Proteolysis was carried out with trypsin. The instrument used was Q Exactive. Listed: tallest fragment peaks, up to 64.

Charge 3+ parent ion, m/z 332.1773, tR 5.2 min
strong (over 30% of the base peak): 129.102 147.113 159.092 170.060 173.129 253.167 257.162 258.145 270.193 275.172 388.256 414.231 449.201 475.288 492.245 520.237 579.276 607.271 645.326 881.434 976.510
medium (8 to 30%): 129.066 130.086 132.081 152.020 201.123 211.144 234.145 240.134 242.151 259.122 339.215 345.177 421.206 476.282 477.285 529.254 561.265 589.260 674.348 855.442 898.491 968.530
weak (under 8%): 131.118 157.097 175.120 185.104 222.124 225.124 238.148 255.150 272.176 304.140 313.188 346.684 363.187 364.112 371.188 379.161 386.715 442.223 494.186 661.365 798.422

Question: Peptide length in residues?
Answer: Length: 8 residues.

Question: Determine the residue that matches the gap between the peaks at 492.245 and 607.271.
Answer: gap=115.026; residue=aspartate (D); residue mass=115.027

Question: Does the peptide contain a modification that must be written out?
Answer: No, nothing to report.

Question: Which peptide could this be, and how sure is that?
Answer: KEFSDLQK, 95%

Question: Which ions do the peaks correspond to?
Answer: 129.102 is y(1)-H2O, 130.086 is y(1)-NH3, 147.113 is y(1), 240.134 is b(2)-H2O, 257.162 is y(2)-H2O, 258.145 is b(2), 275.172 is y(2), 304.140 is b(5)++, 388.256 is y(3), 492.245 is b(4), 579.276 is a(5), 589.260 is b(5)-H2O, 607.271 is b(5)